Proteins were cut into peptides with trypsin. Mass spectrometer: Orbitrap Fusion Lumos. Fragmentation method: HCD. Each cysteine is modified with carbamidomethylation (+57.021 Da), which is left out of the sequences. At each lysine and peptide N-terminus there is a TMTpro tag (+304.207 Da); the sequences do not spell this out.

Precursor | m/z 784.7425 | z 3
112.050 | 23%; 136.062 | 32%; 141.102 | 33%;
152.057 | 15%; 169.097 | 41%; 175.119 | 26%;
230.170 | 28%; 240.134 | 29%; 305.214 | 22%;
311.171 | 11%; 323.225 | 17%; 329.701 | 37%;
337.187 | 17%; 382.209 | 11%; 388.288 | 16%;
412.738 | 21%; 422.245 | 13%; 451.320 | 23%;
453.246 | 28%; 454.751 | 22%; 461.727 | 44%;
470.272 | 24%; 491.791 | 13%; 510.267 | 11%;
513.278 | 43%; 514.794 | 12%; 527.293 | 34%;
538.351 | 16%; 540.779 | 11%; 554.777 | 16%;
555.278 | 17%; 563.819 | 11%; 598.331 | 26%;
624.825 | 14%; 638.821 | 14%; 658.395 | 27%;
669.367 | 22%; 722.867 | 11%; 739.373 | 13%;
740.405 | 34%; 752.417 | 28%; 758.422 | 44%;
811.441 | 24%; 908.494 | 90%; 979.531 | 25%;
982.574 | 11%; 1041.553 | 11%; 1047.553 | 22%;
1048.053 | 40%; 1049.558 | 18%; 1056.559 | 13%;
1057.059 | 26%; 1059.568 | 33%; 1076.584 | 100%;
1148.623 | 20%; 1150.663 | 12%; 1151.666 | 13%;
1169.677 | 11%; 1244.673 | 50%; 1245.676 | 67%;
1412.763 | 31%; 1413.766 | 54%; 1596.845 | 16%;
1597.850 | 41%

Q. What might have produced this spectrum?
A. QRS[+79.9663]PSPAPAPAPAAAAGPPTR
ID confidence: fairly confident

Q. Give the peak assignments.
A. y1 = 175.12; y4 = 470.27; y5 = 527.29; y6 = 598.33; y7 = 669.37; y8 = 740.41; y9 = 811.44; y10 = 908.49; y10²⁺ = 454.75; y11 = 979.53; y12 = 1076.58; y14 = 1244.67; y16 = 1412.76; y18 = 1596.85; b7²⁺ = 554.78; b9²⁺ = 638.82; b11²⁺ = 722.87; y4-NH3 = 453.25; y5-NH3 = 510.27; b3-H3PO4 = 658.40; b3-H3PO4²⁺ = 329.70; b5-H2O²⁺ = 461.73; internal PA-CO = 141.10; internal PA = 169.10; internal APA = 240.13; internal APAA = 311.17; internal PAPA = 337.19; internal PAAAA = 382.21; intact tag = 305.21; b7²⁺ M+1 = 555.28; y14 M+1 = 1245.68; y16 M+1 = 1413.77

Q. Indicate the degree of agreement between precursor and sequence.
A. The theoretical value, m/z 784.7430, yields a relative error of -0.6 ppm.